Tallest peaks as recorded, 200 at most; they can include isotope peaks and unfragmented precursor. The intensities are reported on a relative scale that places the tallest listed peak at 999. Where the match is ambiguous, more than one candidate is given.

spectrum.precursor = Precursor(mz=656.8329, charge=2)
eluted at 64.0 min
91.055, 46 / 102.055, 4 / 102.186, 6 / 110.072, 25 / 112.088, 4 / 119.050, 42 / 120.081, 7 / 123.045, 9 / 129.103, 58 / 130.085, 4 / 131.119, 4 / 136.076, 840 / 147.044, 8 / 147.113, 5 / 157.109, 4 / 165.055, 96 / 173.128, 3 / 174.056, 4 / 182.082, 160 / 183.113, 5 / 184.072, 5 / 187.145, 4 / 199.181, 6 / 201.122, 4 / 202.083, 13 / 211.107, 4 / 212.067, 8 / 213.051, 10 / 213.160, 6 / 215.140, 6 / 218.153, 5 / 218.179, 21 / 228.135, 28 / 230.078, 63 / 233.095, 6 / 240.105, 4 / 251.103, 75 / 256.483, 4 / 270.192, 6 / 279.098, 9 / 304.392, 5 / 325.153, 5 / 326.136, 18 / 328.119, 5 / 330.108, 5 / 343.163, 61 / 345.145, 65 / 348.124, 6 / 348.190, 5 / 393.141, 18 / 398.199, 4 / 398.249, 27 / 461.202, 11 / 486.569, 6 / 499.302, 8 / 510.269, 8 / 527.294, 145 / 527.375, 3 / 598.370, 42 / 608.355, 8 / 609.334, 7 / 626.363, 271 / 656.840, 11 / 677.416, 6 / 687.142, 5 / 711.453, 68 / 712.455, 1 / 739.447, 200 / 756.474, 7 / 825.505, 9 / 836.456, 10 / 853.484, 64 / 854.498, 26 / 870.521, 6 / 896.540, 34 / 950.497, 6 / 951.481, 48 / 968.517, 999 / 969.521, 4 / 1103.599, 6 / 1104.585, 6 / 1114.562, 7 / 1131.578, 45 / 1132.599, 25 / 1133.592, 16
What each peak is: 182.082 [y1 +Y]; 345.145 [y2 +Y]; 270.192 [b2 +RL]; 398.249 [b3 +Q]; 527.294 [b4 +E]; 626.363 [b5 +V]; 739.447 [b6 +L]; 853.484 [b7 +N]; 968.517 [b8 +D]; 1131.578 [b9 +Y]; 510.269 [b4-NH3]; 608.355 [b5-H2O]; 609.334 [b5-NH3]; 836.456 [b7-NH3]; 950.497 [b8-H2O]; 951.481 [b8-NH3]; 1114.562 [b9-NH3]; 499.302 [a4]; 598.370 [a5]; 711.453 [a6]; 202.083 [internal ND-CO]; 213.160 [internal VL]; 228.135 [internal LN]; 230.078 [internal ND]; 251.103 [internal DY-CO]; 279.098 [internal DY]; 343.163 [internal LND]; 393.141 [internal NDY]; 102.055 [immonium E]; 112.088 [immonium R-NH3]; 136.076 [immonium Y]; 712.455 [a6 M+1]; 969.521 [b8 M+1]
Rank 1: RLQEVLNDYY
ID confidence: very strong
Mods: none
Calculated mass: 1311.6459 Da
Error: +4.1 ppm
Bonds covered: 8 of 9

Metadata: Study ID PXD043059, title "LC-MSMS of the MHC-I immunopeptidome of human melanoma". Source species: Homo sapiens. Sample details: extract: MHC class I immunoprecipitated peptides. Protease: none. The mass spectrometer was orbitrap.